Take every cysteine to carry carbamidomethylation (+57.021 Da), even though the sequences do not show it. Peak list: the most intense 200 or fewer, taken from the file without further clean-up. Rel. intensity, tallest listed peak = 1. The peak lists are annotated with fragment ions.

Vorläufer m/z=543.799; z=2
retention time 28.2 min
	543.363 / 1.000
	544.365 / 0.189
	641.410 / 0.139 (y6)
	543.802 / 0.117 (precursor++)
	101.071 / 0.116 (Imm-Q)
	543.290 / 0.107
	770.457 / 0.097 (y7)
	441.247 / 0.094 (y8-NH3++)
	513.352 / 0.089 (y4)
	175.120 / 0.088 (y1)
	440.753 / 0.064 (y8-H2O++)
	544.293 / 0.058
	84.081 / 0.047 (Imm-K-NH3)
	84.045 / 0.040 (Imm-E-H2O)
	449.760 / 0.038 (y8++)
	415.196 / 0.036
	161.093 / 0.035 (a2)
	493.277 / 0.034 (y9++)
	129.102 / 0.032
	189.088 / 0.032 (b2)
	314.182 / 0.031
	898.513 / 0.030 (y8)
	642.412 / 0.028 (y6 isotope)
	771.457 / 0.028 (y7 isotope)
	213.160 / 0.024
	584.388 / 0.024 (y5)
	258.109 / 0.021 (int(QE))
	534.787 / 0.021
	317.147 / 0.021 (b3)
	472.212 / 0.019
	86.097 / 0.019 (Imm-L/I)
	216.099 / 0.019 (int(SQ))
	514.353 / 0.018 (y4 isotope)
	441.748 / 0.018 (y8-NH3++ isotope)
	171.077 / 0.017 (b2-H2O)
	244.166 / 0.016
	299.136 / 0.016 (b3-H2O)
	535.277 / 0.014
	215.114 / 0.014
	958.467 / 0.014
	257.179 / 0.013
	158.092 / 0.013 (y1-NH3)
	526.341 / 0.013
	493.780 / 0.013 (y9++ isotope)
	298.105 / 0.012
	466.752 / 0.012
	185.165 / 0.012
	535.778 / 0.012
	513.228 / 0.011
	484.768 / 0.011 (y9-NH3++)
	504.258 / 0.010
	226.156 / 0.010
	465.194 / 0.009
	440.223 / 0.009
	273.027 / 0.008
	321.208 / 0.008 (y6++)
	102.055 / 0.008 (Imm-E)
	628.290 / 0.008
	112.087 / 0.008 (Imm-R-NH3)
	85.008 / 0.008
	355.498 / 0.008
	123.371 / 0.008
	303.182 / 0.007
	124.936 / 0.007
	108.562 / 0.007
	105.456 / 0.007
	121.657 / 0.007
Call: TSQEGAPLKR
Certainty: secure, 99%
Chemical formula: C45H79N15O16; Backbone bonds with an ion: 7 of 9; Residues the ladder does not order: P7-K9

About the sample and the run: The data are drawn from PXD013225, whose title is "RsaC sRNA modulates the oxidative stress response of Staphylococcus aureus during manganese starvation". Sample organism: Staphylococcus aureus. Conditions of this sample: material: cytoplasmic proteins; method: label-free nanoLC-MS/MS. Protein cleavage by trypsin.